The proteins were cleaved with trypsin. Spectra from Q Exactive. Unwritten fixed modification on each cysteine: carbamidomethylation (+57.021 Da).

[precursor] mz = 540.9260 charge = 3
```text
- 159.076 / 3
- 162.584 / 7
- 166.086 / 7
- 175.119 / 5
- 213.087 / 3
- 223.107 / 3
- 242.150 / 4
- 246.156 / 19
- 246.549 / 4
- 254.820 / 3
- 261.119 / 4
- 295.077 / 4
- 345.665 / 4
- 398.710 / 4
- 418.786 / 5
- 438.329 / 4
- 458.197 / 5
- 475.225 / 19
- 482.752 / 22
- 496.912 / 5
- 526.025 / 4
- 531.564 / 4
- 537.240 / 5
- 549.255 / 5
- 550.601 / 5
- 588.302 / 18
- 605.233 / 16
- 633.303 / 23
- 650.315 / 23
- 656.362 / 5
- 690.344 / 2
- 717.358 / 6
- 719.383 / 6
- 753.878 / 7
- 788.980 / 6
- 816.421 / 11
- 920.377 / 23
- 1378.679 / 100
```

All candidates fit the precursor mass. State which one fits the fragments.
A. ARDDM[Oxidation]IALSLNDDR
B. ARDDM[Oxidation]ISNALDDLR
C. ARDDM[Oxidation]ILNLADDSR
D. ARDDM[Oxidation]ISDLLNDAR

ARDDM[Oxidation]ISDLLNDAR, option D. Counting the matched b and y ions gives 3 for A, 4 for B, 3 for C and 7 for D.

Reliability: 0.99
Ions assigned: y1 = 175.119 | y2 = 246.156 | b4 = 458.197 | y4 = 475.225 | b5 = 605.233 | y7 = 816.421 | b8 = 920.377